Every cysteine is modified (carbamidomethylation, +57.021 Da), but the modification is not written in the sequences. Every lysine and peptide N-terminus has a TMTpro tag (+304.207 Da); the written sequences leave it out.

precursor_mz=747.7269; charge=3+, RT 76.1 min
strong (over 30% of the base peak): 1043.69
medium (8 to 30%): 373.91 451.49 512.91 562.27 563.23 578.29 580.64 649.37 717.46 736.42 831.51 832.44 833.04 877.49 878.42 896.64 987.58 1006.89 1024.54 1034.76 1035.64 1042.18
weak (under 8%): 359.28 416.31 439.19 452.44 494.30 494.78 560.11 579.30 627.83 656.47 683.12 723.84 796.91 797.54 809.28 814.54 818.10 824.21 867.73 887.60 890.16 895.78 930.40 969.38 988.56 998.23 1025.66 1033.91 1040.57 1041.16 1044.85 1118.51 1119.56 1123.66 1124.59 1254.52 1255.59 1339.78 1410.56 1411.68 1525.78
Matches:
  SADAPMFVMGVNHEK (0.99)
PTMs: only the fixed ones
Chemical formula: C86[13C]14H159N21[15N]4O28S2
Monoisotopic mass: 2240.1579 Da
Precursor mass error: +0.4 ppm
Backbone bonds with an ion: 11 of 14
Termini: one end was not made by the enzyme
Interpreted peaks: 359.28 [y3^2], 373.91 [y7^3 or b5^2], 416.31 [y4^2], 451.49 [y1], 452.44 [y1+i], 494.30 [y6^2], 512.91 [b7^2], 562.27 [b8^2], 578.29 [b3], 579.30 [b3+i], 627.83 [b9^2], 649.37 [b4], 656.47 [b10^2], 683.12 [y9^2], 717.46 [y3], 796.91 [y11^2], 814.54 [y4-NH3], 831.51 [y4], 877.49 [b6], 878.42 [b6+i], 890.16 [y13^2], 987.58 [y6], 988.56 [y6+i], 1024.54 [b7], 1025.66 [b7+i], 1118.51 [y7], 1123.66 [b8], 1124.59 [b8+i], 1254.52 [b9]

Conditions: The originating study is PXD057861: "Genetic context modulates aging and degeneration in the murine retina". Species of origin: Mus musculus. Half retinas extracted in methanol:acetonitrile:water, protein pellets resolubilized, reduced, alkylated, trypsin digested, C18 cleaned, TMTpro 16-plex labelled with pooled carrier; nanoLC 180 min on Orbitrap Eclipse with FAIMS, SPS MS3 real-time search, positive mode. Enzyme used for proteolysis: trypsin. Spectra were recorded on Orbitrap Eclipse using CID fragmentation. The fragment scans are low resolution (about ±0.5 m/z).